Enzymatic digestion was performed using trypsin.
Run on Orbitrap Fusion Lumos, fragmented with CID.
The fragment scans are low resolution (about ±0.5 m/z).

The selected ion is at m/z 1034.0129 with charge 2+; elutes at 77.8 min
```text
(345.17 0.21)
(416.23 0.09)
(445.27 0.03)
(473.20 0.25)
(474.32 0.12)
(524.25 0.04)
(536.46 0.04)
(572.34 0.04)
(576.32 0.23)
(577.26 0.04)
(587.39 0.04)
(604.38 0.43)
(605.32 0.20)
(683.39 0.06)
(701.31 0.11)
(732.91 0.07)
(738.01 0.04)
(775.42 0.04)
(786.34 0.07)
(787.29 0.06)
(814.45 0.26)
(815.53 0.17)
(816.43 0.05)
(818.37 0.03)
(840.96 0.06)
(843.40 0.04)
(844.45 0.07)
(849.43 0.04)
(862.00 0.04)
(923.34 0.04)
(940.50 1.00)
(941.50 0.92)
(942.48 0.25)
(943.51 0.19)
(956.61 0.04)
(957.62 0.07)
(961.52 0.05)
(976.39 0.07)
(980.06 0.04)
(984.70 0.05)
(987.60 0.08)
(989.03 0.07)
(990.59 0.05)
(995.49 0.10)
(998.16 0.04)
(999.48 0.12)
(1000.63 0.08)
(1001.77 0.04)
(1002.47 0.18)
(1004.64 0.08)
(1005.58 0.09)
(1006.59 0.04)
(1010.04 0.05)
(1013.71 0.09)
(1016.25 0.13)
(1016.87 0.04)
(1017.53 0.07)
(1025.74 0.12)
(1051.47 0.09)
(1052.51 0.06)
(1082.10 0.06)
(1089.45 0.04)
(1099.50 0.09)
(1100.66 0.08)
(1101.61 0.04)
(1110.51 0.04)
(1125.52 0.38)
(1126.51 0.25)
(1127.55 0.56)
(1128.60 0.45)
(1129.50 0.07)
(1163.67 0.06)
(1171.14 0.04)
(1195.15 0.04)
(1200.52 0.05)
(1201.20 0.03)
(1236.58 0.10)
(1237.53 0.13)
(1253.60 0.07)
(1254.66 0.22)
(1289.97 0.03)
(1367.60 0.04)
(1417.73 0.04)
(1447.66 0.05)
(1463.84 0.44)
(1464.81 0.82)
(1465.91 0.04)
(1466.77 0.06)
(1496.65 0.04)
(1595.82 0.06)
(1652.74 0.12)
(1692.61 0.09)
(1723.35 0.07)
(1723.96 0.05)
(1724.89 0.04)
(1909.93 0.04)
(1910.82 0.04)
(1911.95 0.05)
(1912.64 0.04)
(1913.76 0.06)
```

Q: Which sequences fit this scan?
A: (tmt)-DAGMPIQGQPC(cam)FC(cam)K(tmt) (confident)

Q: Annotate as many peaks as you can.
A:
ion	m/z
b(1)	345.17
b(2)	416.23
a(3)	445.27
b(3)	473.20
a(4)	576.32
b(4)	604.38
b(4) isotope	605.32
b(5)	701.31
a(6)	786.34
b(6)	814.45
b(6) isotope	815.53
y(4)	843.40
y(13)^2+	862.00
y(5)-17	923.34
y(5)	940.50
b(7)	942.48
b(7) isotope	943.51
b(8)	999.48
b(8) isotope	1000.63
y(6)-17	1051.47
y(6)-17 isotope	1052.51
b(9)-17	1110.51
y(7)	1125.52
y(7) isotope	1126.51
b(9)	1127.55
b(9) isotope	1128.60
y(8)-17	1236.58
y(8)	1253.60
b(11)-17	1367.60
y(10)	1463.84

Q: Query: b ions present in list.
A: b1, b2, b3, b4, b5, b6, b7, b8 and b9.

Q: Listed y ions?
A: y4, y5, y7, y8, y10 and y13.